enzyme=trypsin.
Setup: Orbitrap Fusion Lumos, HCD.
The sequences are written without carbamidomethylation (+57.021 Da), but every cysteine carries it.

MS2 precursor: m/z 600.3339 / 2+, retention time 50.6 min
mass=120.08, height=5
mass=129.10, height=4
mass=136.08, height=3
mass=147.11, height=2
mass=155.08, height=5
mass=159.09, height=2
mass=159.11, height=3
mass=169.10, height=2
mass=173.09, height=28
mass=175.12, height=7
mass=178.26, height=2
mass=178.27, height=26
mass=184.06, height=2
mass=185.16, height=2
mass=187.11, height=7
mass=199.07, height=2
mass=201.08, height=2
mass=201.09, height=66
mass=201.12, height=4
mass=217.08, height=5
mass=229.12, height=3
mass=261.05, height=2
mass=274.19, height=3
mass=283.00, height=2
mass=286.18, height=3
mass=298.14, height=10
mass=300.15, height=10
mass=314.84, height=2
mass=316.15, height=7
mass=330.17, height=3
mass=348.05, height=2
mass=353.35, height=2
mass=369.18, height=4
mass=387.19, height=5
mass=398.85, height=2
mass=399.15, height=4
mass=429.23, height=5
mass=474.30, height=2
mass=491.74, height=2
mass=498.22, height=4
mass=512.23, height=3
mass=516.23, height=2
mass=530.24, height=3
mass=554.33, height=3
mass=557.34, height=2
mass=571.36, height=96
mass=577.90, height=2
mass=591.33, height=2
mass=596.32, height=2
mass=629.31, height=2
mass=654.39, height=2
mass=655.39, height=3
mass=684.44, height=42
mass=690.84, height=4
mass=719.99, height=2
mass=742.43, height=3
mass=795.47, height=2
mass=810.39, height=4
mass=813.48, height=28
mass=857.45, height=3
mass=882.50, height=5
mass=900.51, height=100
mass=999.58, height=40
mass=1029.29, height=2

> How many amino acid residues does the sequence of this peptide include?
11 residues.

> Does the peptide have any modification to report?
No, none.

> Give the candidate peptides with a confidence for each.
AEVSELPSIVR 99%

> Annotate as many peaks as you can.
175.12 (y(1)), 274.19 (y(2)), 474.30 (y(4)), 571.36 (y(5)), 286.18 (y(5)^2+), 684.44 (y(6)), 813.48 (y(7)), 900.51 (y(8)), 999.58 (y(9)), 201.09 (b(2)), 300.15 (b(3)), 387.19 (b(4)), 516.23 (b(5)), 629.31 (b(6)), 554.33 (y(5)-NH3), 795.47 (y(7)-H2O), 882.50 (y(8)-H2O), 369.18 (b(4)-H2O), 498.22 (b(5)-H2O), 173.09 (a(2)), 591.33 (precursor-H2O^2+), 159.11 (internal VS-CO), 169.10 (internal VS-H2O), 187.11 (internal VS), 199.07 (internal SE-H2O), 201.12 (internal SI), 217.08 (internal SE), 229.12 (internal EV), 298.14 (internal EVS-H2O), 316.15 (internal EVS), 330.17 (internal SEL), 429.23 (internal VSEL)

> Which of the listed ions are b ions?
b2, b3, b4, b5 and b6.

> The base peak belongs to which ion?
You are looking at y(8) at m/z 900.51, which corresponds to the last 8 residues (SELPSIVR), charge 1+.